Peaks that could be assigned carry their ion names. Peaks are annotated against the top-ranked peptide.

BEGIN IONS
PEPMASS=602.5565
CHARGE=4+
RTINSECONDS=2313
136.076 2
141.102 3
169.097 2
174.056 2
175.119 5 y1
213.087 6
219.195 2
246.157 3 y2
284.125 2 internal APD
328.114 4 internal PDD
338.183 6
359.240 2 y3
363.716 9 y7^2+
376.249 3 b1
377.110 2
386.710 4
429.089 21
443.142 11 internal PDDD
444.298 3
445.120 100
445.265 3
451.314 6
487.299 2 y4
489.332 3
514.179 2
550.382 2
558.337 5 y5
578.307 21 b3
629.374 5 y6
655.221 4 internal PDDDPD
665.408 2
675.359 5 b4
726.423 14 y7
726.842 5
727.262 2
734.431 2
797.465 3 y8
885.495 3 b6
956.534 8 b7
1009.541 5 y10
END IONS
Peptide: [iTRAQ8plex]-ASDPPLAPDDDPDAPAAQLAR
P(correct): 99%
Molecular formula: C96[13C]7H163N28[15N]O37
Precursor mass error: -0.0 ppm
Intensity explained: 39%
From protein: ProSAAS (Pcsk1n, Q9QXU9)
Location: 118-138
Neutral mass: 2406.197 Da

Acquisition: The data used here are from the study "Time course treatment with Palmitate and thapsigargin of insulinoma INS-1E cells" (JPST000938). The material is from Rattus rattus. The sample: material: INS-1E insulinoma cells; strain: INS-1E. Digestion enzyme: trypsin. Mass spectrometer LTQ Orbitrap Velos, fragmentation HCD.